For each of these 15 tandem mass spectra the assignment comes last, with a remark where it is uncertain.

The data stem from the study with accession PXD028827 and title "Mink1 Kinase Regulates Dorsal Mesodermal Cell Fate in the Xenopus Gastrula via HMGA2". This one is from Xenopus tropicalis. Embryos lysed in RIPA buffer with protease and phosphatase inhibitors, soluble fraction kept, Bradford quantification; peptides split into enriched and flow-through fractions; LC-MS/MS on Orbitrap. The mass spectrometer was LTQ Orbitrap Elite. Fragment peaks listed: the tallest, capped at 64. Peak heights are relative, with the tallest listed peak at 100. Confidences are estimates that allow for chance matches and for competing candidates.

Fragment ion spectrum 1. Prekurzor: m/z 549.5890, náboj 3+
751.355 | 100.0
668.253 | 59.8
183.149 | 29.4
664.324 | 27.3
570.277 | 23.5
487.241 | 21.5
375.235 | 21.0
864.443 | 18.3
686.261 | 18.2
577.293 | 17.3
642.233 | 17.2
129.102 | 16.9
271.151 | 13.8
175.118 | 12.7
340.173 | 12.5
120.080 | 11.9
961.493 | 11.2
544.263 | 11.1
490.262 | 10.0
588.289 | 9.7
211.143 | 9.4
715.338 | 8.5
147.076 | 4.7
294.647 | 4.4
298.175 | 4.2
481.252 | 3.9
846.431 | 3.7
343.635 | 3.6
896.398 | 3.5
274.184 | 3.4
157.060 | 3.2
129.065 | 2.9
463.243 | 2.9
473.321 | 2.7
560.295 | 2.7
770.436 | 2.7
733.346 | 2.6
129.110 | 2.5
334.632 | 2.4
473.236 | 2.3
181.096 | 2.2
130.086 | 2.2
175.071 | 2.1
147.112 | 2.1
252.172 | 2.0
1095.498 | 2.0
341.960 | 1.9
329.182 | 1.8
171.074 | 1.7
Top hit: RNS[Phospho]FTPLSSSDTVR [99%]
Residues the ladder does not order: R1-N2, S3-T5
Peak annotations: 120.080 imm. F, 129.110 a1, 147.076 internal SS-CO, 157.060 internal SS-H2O, 175.071 internal SS, 175.118 y1, 183.149 internal PL-CO, 211.143 internal PL, 271.151 b2, 274.184 y2, 294.647 b5-H3PO4(2+), 298.175 internal PLS, 334.632 b5-H2O(2+), 340.173 b3-H3PO4, 343.635 b5(2+), 375.235 y3, 473.236 y4-NH3, 481.252 y9(2+), 487.241 b4-H3PO4, 490.262 y4, 577.293 y5, 588.289 b5-H3PO4, 664.324 y6, 668.253 b5-H2O, 686.261 b5, 733.346 y7-H2O, 751.355 y7, 846.431 y8-H2O, 864.443 y8, 896.398 b7, 961.493 y9

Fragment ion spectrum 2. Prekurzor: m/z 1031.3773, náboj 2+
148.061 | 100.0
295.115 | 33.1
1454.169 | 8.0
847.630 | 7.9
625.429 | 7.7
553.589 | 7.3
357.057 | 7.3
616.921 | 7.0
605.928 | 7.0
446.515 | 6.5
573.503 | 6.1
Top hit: unknown

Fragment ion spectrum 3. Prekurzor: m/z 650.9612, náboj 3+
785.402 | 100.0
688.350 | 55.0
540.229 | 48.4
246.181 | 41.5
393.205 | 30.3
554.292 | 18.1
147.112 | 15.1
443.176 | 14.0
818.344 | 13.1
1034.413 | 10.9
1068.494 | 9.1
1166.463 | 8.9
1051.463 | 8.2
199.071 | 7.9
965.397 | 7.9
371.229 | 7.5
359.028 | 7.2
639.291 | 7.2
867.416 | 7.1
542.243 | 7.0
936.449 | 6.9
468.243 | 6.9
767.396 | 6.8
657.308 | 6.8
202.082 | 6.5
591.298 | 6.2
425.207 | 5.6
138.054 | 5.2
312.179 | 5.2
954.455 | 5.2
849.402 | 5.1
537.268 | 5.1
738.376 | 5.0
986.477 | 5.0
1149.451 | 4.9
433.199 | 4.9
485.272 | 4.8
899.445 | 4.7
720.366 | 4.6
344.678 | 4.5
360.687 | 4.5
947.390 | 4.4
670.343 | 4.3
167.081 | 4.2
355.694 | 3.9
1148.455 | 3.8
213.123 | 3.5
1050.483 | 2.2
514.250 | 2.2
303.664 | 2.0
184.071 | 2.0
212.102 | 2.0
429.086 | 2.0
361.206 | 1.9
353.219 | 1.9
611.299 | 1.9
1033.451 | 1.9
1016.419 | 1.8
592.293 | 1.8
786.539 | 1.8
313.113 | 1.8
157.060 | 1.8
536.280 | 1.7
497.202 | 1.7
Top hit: KLENS[Phospho]PSESNPPTEDVK [98%]
Residues the ladder does not order: K1-E3, S5-E8, T13-E14
Peak annotations: 147.112 y1, 184.071 internal SN-H2O, 202.082 internal SN, 212.102 internal NP, 246.181 y2, 344.678 y6(2+), 353.219 b3-H2O, 361.206 y3, 371.229 b3, 393.205 y7(2+), 425.207 internal PPTE, 443.176 internal PTED, 468.243 b4-NH3, 485.272 b4, 540.229 internal PPTED, 542.243 internal PTEDV, 554.292 b5-H3PO4, 591.298 y5, 592.293 y5 13C, 639.291 internal PPTEDV, 670.343 y6-H2O, 688.350 y6, 738.376 b7-H3PO4, 767.396 y7-H2O, 785.402 y7, 818.344 b7-H2O, 867.416 b8-H3PO4, 899.445 y8, 947.390 b8-H2O, 954.455 b9-H3PO4, 965.397 b8, 986.477 y9, 1034.413 b9-H2O, 1068.494 b10-H3PO4, 1148.455 b10-H2O, 1149.451 b10-NH3, 1166.463 b10

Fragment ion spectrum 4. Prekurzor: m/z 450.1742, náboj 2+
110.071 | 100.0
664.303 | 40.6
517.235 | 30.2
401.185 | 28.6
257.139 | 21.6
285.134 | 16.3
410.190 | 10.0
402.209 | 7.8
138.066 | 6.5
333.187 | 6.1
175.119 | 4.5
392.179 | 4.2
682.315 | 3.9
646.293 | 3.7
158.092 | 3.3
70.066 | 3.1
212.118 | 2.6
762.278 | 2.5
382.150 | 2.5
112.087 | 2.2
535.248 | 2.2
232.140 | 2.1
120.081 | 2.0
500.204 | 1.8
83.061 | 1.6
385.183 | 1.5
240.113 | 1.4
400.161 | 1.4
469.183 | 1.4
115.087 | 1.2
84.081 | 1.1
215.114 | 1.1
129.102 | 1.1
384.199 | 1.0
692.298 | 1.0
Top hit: HFDS[Phospho]TGR [99%]
Residues the ladder does not order: none
Peak annotations: 110.071 imm. H, 112.087 imm. R-NH3, 120.081 imm. F, 158.092 y1-NH3, 175.119 y1, 215.114 y2-NH3, 232.140 y2, 257.139 a2, 285.134 b2, 333.187 y3, 382.150 b3-H2O, 400.161 b3, 401.185 p-H3PO4(2+), 402.209 y4-H3PO4, 469.183 b4-H3PO4, 517.235 y5-H3PO4, 664.303 y6-H3PO4, 762.278 y6

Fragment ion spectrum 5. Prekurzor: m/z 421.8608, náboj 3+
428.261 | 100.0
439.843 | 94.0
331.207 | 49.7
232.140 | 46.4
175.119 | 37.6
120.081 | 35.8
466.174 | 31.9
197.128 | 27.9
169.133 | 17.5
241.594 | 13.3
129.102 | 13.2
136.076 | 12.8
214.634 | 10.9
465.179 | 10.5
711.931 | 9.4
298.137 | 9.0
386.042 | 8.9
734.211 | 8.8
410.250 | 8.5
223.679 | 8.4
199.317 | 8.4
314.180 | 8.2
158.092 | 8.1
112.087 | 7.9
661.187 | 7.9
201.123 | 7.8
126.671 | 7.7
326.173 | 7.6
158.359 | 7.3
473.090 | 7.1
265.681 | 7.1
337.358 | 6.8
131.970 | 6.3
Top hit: no peptide assigned

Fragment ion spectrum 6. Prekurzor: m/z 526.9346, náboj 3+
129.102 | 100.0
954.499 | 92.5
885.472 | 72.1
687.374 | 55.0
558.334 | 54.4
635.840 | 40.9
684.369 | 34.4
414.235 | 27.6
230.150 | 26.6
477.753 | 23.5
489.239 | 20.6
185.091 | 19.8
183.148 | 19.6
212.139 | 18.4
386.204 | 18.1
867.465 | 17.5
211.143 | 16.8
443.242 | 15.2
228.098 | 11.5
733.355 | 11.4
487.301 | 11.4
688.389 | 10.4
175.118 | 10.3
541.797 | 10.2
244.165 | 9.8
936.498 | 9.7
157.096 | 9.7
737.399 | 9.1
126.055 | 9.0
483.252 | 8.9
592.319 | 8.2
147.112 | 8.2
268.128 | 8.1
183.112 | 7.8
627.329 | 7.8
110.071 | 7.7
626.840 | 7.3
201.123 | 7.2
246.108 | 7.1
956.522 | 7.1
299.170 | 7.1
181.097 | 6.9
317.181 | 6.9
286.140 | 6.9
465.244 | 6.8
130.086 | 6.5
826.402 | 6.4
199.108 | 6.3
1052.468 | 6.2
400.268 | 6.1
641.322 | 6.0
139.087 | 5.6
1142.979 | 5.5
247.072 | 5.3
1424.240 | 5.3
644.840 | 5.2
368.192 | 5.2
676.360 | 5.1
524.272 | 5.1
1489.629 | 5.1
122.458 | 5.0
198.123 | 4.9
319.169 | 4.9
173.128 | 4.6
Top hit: IPSTKS[Phospho]PTEASRPK [99%]
Residues the ladder does not order: T4-K5, P7-T8
Peak annotations: 129.102 y1-H2O, 130.086 y1-NH3, 147.112 y1, 157.096 internal PS-CO, 181.097 internal PT-H2O, 183.148 a2, 185.091 internal PS, 199.108 internal PT, 211.143 b2, 212.139 internal TK-H2O, 230.150 internal TK, 244.165 y2, 268.128 internal PST-H2O, 286.140 internal PST, 299.170 internal STK-H2O, 317.181 internal STK, 386.204 y7-NH3(2+), 400.268 y3, 414.235 internal PSTK, 443.242 y8(2+), 477.753 y9-H3PO4(2+), 487.301 y4, 489.239 y13(3+), 541.797 y10-H3PO4(2+), 558.334 y5, 592.319 y11-H3PO4(2+), 635.840 y12-H3PO4(2+), 641.322 y11(2+), 684.369 y13-H3PO4(2+), 687.374 y6, 688.389 y6 13C, 733.355 y13(2+), 867.465 y8-H2O, 885.472 y8, 954.499 y9-H3PO4, 1052.468 y9

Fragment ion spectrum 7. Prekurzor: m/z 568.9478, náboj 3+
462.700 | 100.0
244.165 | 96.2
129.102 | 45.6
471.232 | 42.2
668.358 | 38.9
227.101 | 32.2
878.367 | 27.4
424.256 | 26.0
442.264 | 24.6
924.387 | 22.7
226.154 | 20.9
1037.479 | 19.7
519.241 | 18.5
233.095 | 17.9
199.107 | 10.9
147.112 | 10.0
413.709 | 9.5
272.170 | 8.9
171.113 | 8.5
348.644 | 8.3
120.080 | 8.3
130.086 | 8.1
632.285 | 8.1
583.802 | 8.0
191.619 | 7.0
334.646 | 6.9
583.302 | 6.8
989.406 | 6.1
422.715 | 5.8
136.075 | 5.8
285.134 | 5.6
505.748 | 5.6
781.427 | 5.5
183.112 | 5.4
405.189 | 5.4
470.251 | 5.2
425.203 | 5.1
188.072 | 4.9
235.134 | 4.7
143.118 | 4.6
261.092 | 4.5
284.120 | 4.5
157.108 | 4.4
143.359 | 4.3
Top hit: RRS[Phospho]SELDLPEPTPK [55%]; RRSS[Phospho]ELDLPEPTPK [40%]
The fragments leave the site open.
Peak annotations (first sequence): 129.102 y1-H2O, 130.086 y1-NH3, 147.112 y1, 157.108 b2(2+), 171.113 internal PT-CO, 191.619 b3-H3PO4(2+), 199.107 internal PT, 226.154 y2-H2O, 227.101 internal PE, 235.134 b4-H3PO4(2+), 244.165 y2, 284.120 b4(2+), 348.644 b5(2+), 405.189 b6(2+), 413.709 b7-H3PO4(2+), 424.256 y4-H2O, 425.203 internal PEPT, 442.264 y4, 462.700 b7(2+), 470.251 b8-H3PO4(2+), 519.241 b8(2+), 583.302 b10-H3PO4(2+), 583.802 b10-H3PO4(2+) 13C, 632.285 b10(2+), 668.358 y6, 924.387 b7, 1037.479 b8

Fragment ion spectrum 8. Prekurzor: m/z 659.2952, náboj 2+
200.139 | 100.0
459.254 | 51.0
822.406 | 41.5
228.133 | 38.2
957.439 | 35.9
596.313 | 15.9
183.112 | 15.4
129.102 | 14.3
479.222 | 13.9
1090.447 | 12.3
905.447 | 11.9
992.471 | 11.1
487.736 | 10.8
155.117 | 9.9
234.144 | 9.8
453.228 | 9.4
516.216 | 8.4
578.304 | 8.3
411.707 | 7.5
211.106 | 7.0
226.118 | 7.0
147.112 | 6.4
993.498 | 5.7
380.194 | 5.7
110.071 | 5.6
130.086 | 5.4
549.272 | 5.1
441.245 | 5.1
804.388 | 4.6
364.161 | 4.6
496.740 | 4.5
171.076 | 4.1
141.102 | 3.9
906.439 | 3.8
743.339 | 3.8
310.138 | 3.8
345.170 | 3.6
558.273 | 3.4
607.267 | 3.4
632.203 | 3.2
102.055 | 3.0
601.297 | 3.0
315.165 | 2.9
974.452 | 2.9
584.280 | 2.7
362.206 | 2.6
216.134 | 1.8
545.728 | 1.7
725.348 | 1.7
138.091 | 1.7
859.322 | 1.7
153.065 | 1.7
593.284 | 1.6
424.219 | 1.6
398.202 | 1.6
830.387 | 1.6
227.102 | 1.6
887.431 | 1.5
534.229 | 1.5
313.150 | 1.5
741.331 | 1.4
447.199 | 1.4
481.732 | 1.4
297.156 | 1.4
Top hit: NLST[Phospho]PEHPQSK [99%]
Residues the ladder does not order: N1-L2
Peak annotations: 102.055 imm. E, 110.071 imm. H, 129.102 y1-H2O, 130.086 y1-NH3, 147.112 y1, 200.139 a2, 211.106 b2-NH3, 216.134 y2-H2O, 226.118 internal PQ, 227.102 internal PE, 228.133 b2, 234.144 y2, 297.156 b3-H2O, 313.150 internal PQS, 315.165 b3, 362.206 y3, 364.161 internal PEH, 398.202 b4-H3PO4, 411.707 y7(2+), 441.245 y4-H2O, 453.228 y8-H3PO4(2+), 459.254 y4, 496.740 y9-H3PO4(2+), 545.728 y9(2+), 578.304 y5-H2O, 596.313 y5, 725.348 y6, 804.388 y7-H2O, 822.406 y7, 859.322 b7, 905.447 y8-H3PO4, 906.439 y8-H3PO4 13C, 992.471 y9-H3PO4, 1090.447 y9

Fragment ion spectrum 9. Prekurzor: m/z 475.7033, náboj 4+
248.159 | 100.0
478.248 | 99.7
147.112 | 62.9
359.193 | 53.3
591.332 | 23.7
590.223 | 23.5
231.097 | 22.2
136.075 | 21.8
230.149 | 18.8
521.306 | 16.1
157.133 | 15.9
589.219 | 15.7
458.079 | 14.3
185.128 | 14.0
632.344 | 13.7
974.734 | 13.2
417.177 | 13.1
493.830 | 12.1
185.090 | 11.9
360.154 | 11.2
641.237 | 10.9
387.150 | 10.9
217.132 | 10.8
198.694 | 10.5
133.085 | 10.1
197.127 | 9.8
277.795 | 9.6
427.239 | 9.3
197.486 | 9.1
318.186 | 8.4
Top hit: none found

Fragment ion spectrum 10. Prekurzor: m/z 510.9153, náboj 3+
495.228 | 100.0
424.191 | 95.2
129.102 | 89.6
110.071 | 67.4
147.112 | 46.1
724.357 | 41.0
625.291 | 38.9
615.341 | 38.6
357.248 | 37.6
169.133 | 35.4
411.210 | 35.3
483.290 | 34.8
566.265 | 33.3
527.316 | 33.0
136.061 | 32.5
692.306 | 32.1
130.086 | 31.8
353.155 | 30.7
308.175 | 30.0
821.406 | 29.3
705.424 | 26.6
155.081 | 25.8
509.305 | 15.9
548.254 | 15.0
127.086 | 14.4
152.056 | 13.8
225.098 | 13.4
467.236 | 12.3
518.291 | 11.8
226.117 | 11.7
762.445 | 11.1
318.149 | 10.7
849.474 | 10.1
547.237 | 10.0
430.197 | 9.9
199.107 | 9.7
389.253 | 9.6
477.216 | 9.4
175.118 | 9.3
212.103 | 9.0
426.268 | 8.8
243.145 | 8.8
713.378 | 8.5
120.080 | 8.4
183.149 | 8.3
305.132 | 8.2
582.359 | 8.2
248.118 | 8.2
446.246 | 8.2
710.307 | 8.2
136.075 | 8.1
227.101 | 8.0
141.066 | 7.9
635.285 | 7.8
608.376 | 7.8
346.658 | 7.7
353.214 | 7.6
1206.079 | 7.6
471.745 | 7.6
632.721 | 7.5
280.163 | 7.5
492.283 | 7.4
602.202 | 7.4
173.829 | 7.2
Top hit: HSQAAASGPVTS[Phospho]PIK [95%]
Residues the ladder does not order: H1-S2, S7-G8, T11-S12, P13-I14
Peak annotations: 110.071 imm. H, 127.086 internal GP-CO, 129.102 y1-H2O, 130.086 y1-NH3, 147.112 y1, 155.081 internal GP, 225.098 b2, 248.118 b5(2+), 318.149 b7-H2O(2+), 346.658 b8-H2O(2+), 353.155 b3, 357.248 y3, 411.210 y7(2+), 424.191 b4, 426.268 y4-H3PO4, 467.236 a5, 477.216 b5-H2O, 495.228 b5, 527.316 y5-H3PO4, 548.254 b6-H2O, 566.265 b6, 625.291 y5, 635.285 b7-H2O, 692.306 b8-H2O, 724.357 y6, 821.406 y7

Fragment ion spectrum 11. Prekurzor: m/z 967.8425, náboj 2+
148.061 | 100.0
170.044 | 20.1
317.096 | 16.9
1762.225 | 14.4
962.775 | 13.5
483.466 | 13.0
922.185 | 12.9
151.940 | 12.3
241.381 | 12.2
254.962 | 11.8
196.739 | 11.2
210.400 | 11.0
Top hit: no confident match

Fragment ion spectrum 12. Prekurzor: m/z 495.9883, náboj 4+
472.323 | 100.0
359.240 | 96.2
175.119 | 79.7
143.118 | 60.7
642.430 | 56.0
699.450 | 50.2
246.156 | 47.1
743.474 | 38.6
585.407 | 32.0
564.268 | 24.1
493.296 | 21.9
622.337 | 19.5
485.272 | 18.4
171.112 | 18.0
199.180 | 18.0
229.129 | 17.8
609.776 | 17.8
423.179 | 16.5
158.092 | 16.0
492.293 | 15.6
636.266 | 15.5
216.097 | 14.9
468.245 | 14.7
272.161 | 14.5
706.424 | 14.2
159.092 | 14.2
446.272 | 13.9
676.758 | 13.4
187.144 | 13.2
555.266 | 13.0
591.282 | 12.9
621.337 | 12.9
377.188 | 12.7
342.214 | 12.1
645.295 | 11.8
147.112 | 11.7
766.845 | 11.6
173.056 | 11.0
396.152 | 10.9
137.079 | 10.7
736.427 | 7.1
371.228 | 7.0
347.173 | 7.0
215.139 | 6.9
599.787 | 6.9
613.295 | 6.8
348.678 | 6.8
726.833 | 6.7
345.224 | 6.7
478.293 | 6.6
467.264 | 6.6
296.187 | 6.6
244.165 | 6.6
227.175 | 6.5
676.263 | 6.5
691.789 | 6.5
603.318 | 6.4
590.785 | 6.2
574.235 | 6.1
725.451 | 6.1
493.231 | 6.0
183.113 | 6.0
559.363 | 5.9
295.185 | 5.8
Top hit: no reliable match

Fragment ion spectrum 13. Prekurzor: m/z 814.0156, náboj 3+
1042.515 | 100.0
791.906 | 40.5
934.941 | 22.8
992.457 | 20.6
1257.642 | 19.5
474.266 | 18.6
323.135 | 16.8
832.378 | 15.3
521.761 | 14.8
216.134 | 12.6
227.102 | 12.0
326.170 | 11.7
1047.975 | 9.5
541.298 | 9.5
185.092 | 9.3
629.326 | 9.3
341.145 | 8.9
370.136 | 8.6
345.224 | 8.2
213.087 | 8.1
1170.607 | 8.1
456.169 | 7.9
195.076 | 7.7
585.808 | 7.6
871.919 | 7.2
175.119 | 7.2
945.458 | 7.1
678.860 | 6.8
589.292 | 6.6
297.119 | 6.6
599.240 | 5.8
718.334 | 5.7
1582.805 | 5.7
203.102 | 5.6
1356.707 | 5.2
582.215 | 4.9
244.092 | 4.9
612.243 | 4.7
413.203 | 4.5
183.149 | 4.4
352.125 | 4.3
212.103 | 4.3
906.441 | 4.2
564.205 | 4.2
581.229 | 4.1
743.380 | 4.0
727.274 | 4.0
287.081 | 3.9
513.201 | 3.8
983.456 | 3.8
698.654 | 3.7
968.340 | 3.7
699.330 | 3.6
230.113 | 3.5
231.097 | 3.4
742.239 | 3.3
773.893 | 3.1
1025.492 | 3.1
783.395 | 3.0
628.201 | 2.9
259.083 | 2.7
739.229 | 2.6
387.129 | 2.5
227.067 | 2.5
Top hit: ETQDGS[Phospho]C[Carbamidomethyl]PEVSKPLNEDEGIR [99%]
Residues the ladder does not order: E1-T2, Q3-S6, G19-I20
Peak annotations: 175.119 y1, 203.102 a2, 212.103 internal TQ-H2O, 213.087 b2-H2O, 216.134 internal SK, 227.102 internal PE, 230.113 internal TQ, 231.097 b2, 244.092 internal QD, 326.170 internal PEV, 341.145 b3-H2O, 345.224 y3, 387.129 internal C[Carbamidomethyl]PE, 413.203 internal PEVS, 456.169 b4-H2O, 474.266 y4, 521.761 y9(2+), 541.298 internal PEVSK, 585.808 y10(2+), 589.292 y5, 629.326 y11(2+), 678.860 y12(2+), 718.334 y6, 743.380 y13(2+), 783.395 y14-NH3(2+), 791.906 y14(2+), 832.378 y7, 871.919 y15(2+), 934.941 y17-H3PO4(2+), 945.458 y8, 992.457 y18-H3PO4(2+), 1025.492 y9-NH3, 1042.515 y9, 1170.607 y10, 1257.642 y11, 1356.707 y12, 1582.805 y14

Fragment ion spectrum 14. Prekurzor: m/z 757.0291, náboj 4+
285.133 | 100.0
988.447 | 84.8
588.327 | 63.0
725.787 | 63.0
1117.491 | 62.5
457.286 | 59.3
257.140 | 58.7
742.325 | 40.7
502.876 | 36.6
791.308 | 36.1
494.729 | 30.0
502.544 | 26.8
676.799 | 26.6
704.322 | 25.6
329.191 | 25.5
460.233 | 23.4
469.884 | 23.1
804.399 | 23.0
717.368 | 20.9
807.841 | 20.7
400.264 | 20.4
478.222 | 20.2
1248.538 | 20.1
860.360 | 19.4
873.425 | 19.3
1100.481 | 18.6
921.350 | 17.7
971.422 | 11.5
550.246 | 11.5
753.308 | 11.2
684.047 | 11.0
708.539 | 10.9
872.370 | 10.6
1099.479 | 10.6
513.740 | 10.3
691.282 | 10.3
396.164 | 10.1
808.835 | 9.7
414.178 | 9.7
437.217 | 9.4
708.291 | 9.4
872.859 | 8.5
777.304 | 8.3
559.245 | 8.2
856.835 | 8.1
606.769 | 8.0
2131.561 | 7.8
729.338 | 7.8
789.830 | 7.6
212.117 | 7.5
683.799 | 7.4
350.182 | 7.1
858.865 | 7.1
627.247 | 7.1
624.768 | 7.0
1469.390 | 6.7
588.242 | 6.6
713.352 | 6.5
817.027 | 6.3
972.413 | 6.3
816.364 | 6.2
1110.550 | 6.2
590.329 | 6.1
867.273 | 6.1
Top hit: HFES[Phospho]TGRASAEGAS[Phospho]MMEDS[Phospho]SEMGPRK [50%]; HFESTGRAS[Phospho]AEGAS[Phospho]MMEDS[Phospho]SEMGPRK [30%]; HFEST[Phospho]GRASAEGAS[Phospho]MMEDS[Phospho]SEMGPRK [10%]
The fragments leave the site open.
Peak annotations (first sequence): 257.140 a2, 285.133 b2, 350.182 y6-H2O(2+), 396.164 b3-H2O, 400.264 y3, 414.178 b3, 437.217 y8-H3PO4(2+), 457.286 y4, 478.222 b9-H3PO4(2+), 494.729 y9-H3PO4(2+), 513.740 b10-H3PO4(2+), 559.245 y10-H3PO4(2+), 588.327 y5, 606.769 b12-H3PO4(2+), 624.768 y11-H3PO4(2+), 627.247 b11(2+), 691.282 b13(2+), 717.368 y6, 725.787 b14-H3PO4(2+), 791.308 b15-H3PO4(2+), 804.399 y7, 856.835 b16-H3PO4(2+), 873.425 y8-H3PO4, 921.350 b17-H3PO4(2+), 988.447 y9-H3PO4, 1117.491 y10-H3PO4, 1248.538 y11-H3PO4

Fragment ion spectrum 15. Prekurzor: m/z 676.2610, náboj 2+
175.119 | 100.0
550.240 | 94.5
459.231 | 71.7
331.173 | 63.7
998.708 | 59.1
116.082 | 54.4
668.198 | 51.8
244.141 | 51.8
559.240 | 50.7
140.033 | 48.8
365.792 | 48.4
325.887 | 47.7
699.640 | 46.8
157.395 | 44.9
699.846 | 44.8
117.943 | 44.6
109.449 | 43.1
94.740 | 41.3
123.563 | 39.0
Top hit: none found